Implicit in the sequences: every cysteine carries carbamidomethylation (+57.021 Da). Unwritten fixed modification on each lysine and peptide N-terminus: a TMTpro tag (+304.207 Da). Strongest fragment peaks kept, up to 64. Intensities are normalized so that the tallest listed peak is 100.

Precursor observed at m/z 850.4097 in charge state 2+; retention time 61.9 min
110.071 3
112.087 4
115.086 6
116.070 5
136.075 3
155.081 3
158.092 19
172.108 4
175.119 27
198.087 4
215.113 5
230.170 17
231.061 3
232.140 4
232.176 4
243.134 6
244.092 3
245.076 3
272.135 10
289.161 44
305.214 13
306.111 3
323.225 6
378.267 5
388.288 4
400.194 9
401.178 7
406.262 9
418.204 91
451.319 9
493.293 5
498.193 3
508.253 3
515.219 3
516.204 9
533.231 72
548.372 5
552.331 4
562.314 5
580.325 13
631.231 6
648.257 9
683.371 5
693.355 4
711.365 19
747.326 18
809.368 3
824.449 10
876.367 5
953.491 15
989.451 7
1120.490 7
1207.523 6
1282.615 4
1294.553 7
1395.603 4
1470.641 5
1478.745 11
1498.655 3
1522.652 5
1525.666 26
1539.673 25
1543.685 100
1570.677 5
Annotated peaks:
175.12 y1
232.14 y2
289.16 y3
418.20 y4
533.23 y5
648.26 y6
747.33 y7
876.37 y8
989.45 y9
1120.49 y10
1207.52 y11
1294.55 y12
406.26 b1
493.29 b2
580.33 b3
711.37 b4
824.45 b5
953.49 b6
1282.62 b9
158.09 y1-NH3
215.11 y2-NH3
272.14 y3-NH3
400.19 y4-H2O
401.18 y4-NH3
515.22 y5-H2O
516.20 y5-NH3
631.23 y6-NH3
562.31 b3-H2O
693.36 b4-H2O
378.27 a1
552.33 a3
683.37 a4
231.06 int(DD)
243.13 int(LE)
244.09 int(EGG)
245.08 int(DE)
306.11 int(SSM)
112.09 imm(R-NH3)
305.21 tag ion
Candidate: TSSMLEVDDEGGR (very high)
Modified residues: only the fixed ones; Calculated mass: 1698.8055 Da; Precursor error: -0.4 ppm; Share of listed intensity explained: 65%; Bond coverage: 12 of 12; Protein: Inositol 1,4,5-trisphosphate-gated calcium channel ITPR3 (Itpr3, P70227); Protein positions: 1041-1053

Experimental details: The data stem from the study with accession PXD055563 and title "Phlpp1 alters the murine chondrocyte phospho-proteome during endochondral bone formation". The sample was prepared from Mus musculus. Conditions of this sample: material: chondrocytes; extract: total protein (unenriched); fraction: 01. The proteins were cleaved with trypsin. MS instrument: Orbitrap Fusion Lumos.